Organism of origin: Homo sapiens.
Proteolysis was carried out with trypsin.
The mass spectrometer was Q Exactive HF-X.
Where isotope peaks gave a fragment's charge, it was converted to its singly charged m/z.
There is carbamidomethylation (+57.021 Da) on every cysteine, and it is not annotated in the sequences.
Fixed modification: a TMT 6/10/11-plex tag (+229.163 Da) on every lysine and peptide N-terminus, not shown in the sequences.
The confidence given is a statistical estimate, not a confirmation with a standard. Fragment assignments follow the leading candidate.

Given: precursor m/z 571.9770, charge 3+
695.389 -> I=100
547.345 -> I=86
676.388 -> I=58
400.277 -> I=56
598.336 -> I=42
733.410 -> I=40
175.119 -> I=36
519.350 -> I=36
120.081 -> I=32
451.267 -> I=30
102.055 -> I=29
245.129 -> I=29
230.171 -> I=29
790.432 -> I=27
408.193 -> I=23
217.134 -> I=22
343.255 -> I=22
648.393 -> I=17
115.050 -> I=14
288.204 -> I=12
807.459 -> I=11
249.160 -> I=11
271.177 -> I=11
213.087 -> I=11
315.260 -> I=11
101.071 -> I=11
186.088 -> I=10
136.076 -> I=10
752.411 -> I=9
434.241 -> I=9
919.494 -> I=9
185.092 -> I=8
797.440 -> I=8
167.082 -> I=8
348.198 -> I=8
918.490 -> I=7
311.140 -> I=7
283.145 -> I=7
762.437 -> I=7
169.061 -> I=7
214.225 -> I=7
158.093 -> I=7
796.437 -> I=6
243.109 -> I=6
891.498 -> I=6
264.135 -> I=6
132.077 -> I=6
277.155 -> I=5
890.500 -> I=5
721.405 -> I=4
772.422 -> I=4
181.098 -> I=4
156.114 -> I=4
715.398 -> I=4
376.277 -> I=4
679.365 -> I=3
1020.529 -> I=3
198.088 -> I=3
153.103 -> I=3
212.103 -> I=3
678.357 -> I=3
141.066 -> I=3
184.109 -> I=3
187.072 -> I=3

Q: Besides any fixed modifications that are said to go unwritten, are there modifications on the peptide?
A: No modification to report.

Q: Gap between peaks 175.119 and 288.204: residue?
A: Delta = 113.085; match: leucine or isoleucine (L/I) (residue mass 113.084).

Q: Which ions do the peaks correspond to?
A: y1 +R 175.119 | y2 +I 288.204 | y3 +Y 451.267 | y4 +F 598.336 | y5 +P 695.389 | y5++ 348.198 | y6 +T 796.437 | b1 +L 343.255 | b2 +G 400.277 | b3 +F 547.345 | b4 +E 676.388 | b5 +G 733.410 | b6 +G 790.432 | b7 +Q 918.490 | y1-NH3 158.093 | y2-NH3 271.177 | y3-NH3 434.241 | y5-NH3 678.357 | y9-H2O 1020.529 | b5-H2O 715.398 | b6-H2O 772.422 | a1 315.260 | a3 519.350 | a4 648.393 | a6 762.437 | a7 890.500 | int(GG) 115.050 | int(EG-H2O) 169.061 | int(GQ) 186.088 | int(EG) 187.072 | int(PF-CO) 217.134 | int(GGQ) 243.109 | int(PF) 245.129 | int(YI-CO) 249.160 | int(YI) 277.155 | int(FY-CO) 283.145 | int(FY) 311.140 | int(PFY) 408.193 | imm(Q) 101.071 | imm(E) 102.055 | imm(F) 120.081 | imm(Y) 136.076 | tag ion 230.171

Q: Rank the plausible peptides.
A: {"LGFEGGQTPFYIR": 0.99}